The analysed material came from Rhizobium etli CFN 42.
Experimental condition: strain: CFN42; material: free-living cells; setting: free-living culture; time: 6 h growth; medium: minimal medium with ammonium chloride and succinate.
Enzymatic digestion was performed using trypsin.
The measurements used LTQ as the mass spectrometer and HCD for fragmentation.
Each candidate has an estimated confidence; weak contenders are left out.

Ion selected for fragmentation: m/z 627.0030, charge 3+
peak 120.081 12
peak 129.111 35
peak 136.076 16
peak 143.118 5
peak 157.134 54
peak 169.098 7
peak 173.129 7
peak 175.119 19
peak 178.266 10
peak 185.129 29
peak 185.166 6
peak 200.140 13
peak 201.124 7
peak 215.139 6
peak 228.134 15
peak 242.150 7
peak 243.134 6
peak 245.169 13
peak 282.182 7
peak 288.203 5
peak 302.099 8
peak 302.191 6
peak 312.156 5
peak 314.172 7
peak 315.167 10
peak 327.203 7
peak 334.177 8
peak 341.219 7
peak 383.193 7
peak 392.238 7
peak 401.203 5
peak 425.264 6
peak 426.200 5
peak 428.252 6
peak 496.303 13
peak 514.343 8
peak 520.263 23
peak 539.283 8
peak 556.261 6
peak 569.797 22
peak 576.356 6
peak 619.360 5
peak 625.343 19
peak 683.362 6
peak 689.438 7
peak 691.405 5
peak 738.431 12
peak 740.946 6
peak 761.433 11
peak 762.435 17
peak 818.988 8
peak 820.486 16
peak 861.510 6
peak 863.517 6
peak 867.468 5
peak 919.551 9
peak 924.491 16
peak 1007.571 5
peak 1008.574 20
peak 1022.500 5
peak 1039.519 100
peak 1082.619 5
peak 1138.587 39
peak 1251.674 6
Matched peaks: 1039.52 -> y(9); 157.13 -> a(2); 1138.59 -> y(10); 185.13 -> b(2); 520.26 -> y(9)^2; 569.80 -> y(10)^2; 625.34 -> y(5); 175.12 -> y(1); 924.49 -> y(8); 228.13 -> LN internal; 496.30 -> y(4); 200.14 -> LN-CO internal; 738.43 -> y(6); 315.17 -> SLN internal; 302.10 -> N(deam)GE internal; 383.19 -> b(4)-H2O; 173.13 -> SL-CO internal; 341.22 -> LNL internal; 201.12 -> SL internal; 327.20 -> NLV internal; 314.17 -> b(3); 215.14 -> LE-CO internal; 425.26 -> y(3); 243.13 -> LE internal; 428.25 -> SLNL internal; 683.36 -> y(12)^2; 1251.67 -> y(11); 1022.50 -> y(9)-NH3; 288.20 -> y(2); 401.20 -> b(4); 867.47 -> y(7)
Possible sequences:
  ALESLNLVN(deam)GEIEAHIR, probability 0.99
Mods: deamidation on N9
Mass error: +1.3 ppm
Backbone bonds with an ion: 15 of 16
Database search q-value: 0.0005
Protein: Plasmid partitioning protein RepAf2 (repAf2, Q2JZ81)